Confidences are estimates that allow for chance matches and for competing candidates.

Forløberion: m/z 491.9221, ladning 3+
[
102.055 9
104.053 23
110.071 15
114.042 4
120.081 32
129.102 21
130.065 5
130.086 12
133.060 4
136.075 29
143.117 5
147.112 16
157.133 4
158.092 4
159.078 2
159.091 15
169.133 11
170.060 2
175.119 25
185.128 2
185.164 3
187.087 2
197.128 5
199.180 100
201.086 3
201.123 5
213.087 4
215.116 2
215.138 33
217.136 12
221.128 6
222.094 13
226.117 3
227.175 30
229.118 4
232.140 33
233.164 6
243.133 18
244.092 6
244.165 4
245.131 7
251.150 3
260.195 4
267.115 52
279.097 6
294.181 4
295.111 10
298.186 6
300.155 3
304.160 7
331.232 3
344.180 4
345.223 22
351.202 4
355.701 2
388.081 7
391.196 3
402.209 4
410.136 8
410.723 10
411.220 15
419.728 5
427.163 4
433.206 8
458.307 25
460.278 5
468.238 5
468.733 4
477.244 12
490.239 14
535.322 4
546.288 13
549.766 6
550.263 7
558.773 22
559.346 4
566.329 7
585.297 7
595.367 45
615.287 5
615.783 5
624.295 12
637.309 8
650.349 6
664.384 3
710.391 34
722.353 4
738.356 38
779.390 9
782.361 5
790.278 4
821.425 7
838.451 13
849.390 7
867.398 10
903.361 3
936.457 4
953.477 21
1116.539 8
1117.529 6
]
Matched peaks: 175.119 (y_1 +R) | 232.140 (y_2 +G) | 345.223 (y_3 +L) | 458.307 (y_4 +L) | 595.367 (y_5 +H) | 298.186 (y_5^2+) | 710.391 (y_6 +N(+0.98)) | 355.701 (y_6^2+) | 838.451 (y_7 +Q) | 419.728 (y_7^2+) | 953.477 (y_8 +D) | 477.244 (y_8^2+) | 1116.539 (y_9 +Y) | 558.773 (y_9^2+) | 624.295 (y_10^2+ +M) | 227.175 (b_2 +II) | 158.092 (y_1-NH3) | 215.116 (y_2-NH3) | 821.425 (y_7-NH3) | 411.220 (y_7-NH3^2+) | 936.457 (y_8-NH3) | 468.238 (y_8-H2O^2+) | 468.733 (y_8-NH3^2+) | 549.766 (y_9-H2O^2+) | 550.263 (y_9-NH3^2+) | 615.287 (y_10-H2O^2+) | 615.783 (y_10-NH3^2+) | 199.180 (a_2) | 217.136 (int IM-CO) | 244.092 (int DQ) | 245.131 (int IM) | 251.150 (int HL) | 267.115 (int MY-CO) | 279.097 (int YD) | 295.111 (int MY) | 410.136 (int MYD) | 104.053 (immonium M) | 110.071 (immonium H) | 136.075 (immonium Y)
Call: IIMYDQN(+0.98)HLLGR
Est. probability: 99%
Elemental formula: C65H104N18O19S
Monoisotopic mass: 1472.7446 Da
Error: -0.1 ppm
Explained intensity: 58%

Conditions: Species: Homo sapiens. Conditions of this sample: strain: K562; treatment: none (nuclear proteome); extract: nuclear extract, FASP digest; method: label-free, SAX fractionation; fraction: SAX pH 6. enzyme=trypsin. The fragments were produced by HCD.